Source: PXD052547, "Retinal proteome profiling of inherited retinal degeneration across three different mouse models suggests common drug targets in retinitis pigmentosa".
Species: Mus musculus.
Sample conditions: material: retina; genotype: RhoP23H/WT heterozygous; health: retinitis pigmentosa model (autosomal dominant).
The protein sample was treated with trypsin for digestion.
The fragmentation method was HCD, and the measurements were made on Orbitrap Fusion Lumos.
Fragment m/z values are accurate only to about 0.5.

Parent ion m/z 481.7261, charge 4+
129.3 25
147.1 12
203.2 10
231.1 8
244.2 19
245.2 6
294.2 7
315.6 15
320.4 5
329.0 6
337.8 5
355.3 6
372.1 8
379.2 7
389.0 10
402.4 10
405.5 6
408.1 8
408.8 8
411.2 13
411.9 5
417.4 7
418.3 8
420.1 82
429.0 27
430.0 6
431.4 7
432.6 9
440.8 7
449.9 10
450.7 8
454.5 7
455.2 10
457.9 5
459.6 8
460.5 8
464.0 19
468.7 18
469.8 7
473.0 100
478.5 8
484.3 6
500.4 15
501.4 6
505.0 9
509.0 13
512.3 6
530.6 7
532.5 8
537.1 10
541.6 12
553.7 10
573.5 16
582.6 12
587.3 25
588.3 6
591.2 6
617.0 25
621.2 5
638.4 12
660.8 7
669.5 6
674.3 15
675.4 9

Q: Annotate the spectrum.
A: 147.1 y1+ | 244.2 y2+ | 500.4 y4+ | 587.3 y5+ | 674.3 y6+ | 231.1 b2+ | 501.4 y4+ isotope | 588.3 y5+ isotope

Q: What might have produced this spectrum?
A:
  TEKEEDKSDTSSSQQPK: 0.99

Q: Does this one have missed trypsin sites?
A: The sequence shows 2: after K3 and K7.

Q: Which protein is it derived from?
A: Protein piccolo (Pclo, Q9QYX7), residues 1275 to 1291.